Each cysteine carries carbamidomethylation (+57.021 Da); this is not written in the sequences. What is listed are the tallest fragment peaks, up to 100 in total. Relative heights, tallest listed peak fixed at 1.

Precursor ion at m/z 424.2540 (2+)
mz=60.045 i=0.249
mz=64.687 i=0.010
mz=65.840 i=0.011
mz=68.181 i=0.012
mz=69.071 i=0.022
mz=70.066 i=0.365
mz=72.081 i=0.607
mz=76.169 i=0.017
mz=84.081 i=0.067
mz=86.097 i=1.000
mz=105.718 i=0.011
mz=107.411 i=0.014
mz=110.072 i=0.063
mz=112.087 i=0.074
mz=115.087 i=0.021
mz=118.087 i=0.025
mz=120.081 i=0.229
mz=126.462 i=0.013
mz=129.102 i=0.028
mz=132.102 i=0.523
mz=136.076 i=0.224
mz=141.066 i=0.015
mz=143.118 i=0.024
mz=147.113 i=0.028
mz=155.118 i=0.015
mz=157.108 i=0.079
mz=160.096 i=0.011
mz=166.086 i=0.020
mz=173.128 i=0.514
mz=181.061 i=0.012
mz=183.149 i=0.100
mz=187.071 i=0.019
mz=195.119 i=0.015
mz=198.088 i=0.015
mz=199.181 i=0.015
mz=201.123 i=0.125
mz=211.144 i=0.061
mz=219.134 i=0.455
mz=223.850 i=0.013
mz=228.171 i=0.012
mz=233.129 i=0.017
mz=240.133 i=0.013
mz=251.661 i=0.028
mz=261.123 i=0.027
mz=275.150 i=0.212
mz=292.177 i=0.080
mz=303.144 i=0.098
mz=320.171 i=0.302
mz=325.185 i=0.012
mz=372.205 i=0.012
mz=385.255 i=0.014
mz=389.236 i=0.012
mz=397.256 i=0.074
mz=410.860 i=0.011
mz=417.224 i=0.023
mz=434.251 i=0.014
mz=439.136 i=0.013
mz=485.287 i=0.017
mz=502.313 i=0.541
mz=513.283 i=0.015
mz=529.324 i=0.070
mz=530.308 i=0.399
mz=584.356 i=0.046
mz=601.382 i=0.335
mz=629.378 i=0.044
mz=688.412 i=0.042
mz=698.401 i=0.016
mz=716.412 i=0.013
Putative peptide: RYPIVSI, 0.95
Modified residues: none; Backbone bonds with an ion: 5 of 6
Annotation: immonium S 60.045, immonium P 70.066, immonium V 72.081, immonium L/I 86.097, immonium R-NH3 112.087, y1 132.102, immonium Y 136.076, int(PI-CO) 183.149, y2-H2O 201.123, int(PI) 211.144, y2 219.134, int(YP-CO) 233.129, int(YP) 261.123, a2 292.177, b2-NH3 303.144, b2 320.171, b3 417.224, a4 502.313, b4-NH3 513.283, b4 530.308, a5 601.382, b5 629.378, a6 688.412, b6-H2O 698.401, b6 716.412

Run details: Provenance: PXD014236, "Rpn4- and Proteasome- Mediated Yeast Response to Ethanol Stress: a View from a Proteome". In terms of species, the sample is from Saccharomyces cerevisiae. Conditions of this sample: medium: YPD. Proteolytic enzyme: trypsin. Mass spectrometer: Q Exactive HF.